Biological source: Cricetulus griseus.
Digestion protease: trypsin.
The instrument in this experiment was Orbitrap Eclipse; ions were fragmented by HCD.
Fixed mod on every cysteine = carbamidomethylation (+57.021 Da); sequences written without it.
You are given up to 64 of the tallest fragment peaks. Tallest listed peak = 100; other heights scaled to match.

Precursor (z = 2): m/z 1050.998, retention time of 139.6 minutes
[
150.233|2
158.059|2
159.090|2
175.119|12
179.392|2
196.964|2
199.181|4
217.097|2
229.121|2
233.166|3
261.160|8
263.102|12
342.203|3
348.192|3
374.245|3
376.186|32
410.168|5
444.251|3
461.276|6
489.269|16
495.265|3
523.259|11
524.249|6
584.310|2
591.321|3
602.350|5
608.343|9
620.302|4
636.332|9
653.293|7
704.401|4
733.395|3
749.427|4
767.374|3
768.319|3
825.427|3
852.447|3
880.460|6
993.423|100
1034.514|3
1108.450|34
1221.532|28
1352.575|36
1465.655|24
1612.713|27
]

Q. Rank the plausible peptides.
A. FDLIFLMLDPQDEAYDR [99%]

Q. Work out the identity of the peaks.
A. y1 (175.119), internal-IF-CO (233.166), internal-IF (261.160), b2 (263.102), internal-DLI (342.203), a3 (348.192), internal-LIF (374.245), b3 (376.186), a4 (461.276), b4 (489.269), y4 (524.249), a5 (608.343), b5 (636.332), y5 (653.293), b6 (749.427), y6 (768.319), b7 (880.460), y8 (993.423), y9 (1108.450), y10 (1221.532), y11 (1352.575), y12 (1465.655), y13 (1612.713)

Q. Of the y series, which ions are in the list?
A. y1, y4, y5, y6, y8, y9, y10, y11, y12 and y13.

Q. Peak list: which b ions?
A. b2, b3, b4, b5, b6 and b7.

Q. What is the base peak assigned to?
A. What appears at m/z 993.423 is y8, namely the last 8 residues (PQDEAYDR), charge 1+.